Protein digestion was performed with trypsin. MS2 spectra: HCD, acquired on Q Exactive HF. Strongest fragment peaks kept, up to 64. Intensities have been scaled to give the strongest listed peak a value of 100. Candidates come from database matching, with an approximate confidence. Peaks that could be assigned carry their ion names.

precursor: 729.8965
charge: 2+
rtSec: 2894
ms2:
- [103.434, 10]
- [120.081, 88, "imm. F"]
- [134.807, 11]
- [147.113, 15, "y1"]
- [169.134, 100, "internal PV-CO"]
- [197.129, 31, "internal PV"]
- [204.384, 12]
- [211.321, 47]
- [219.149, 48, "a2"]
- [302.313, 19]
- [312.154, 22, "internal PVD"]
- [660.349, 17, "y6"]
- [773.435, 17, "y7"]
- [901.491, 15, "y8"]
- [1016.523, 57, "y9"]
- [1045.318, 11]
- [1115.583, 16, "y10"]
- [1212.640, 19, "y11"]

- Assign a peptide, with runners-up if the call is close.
    VFPVDQLVDEAVK | 99%

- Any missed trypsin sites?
  No, none.

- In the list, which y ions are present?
  y1, y6, y7, y8, y9, y10 and y11.

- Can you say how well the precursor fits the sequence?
  That is an error of +1.3 ppm, since the calculated m/z is 729.8956.

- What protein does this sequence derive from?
  Probable enoyl-CoA hydratase, mitochondrial (G6F64_002412, A0A9P6XG88, Rhizopus oryzae), residues 219 to 231.